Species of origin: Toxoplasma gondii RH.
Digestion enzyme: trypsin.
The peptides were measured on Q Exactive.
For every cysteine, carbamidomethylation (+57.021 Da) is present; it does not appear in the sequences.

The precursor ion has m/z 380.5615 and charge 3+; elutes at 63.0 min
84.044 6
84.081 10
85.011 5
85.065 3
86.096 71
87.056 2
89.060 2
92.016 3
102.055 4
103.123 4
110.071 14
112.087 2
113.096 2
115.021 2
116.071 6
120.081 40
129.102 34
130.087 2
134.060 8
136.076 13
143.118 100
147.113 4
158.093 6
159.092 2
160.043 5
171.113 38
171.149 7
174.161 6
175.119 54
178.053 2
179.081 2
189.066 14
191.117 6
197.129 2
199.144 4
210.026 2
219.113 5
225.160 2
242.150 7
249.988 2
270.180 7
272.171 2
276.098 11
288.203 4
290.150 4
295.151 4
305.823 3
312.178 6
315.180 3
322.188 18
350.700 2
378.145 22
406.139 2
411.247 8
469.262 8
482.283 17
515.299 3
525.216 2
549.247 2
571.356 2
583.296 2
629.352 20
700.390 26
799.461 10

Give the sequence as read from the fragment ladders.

Precursor (3+) at m/z 380.5615: neutral mass 1138.663 Da.

y series, reading in from the C-terminus, initial value water plus a proton (19.018):
y1 175.119: +156.101 = R
y2 312.178: +137.059 = H
y3 411.247: +99.069 = V
y4 482.283: +71.036 = A
y5 629.352: +147.069 = F
y6 700.390: +71.038 = A
y7 799.461: +99.071 = V
Beyond the last y ion, up to the whole peptide (MH+): 340.21 = residues left unassigned

Beginning at a proton (1.007), read the b ions from the N-terminus:
b2 171.113: +170.106 = a gap, perhaps A + V, or G + L/I
b3 242.150: +71.037 = A

Given the precursor mass, the b ion at 242.150 and the y ion at 799.461 break bonds that are 99.07 apart: V

So far the sequence reads <gap 170.106>AVVAFAVHR, with masses in place of the unread parts.

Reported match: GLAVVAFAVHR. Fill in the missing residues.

- GL: calculated 170.106, observed 170.106
Calculated mass 1138.661 Da; observed 1138.663 Da.

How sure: 99%
Marked peaks: 86.10 = immonium L/I, 110.07 = immonium H, 112.09 = immonium R-NH3, 120.08 = immonium F, 143.12 = a(2), 158.09 = y(1)-NH3, 171.11 = b(2), 171.15 = internal VV-CO, 175.12 = y(1), 191.12 = internal AF-CO, 199.14 = internal VV, 219.11 = internal AF, 242.15 = b(3), 270.18 = internal AVV, 290.15 = internal AFA, 295.15 = y(2)-NH3, 312.18 = y(2), 315.18 = y(5)(2+), 350.70 = y(6)(2+), 411.25 = y(3), 482.28 = y(4), 629.35 = y(5), 700.39 = y(6), 799.46 = y(7)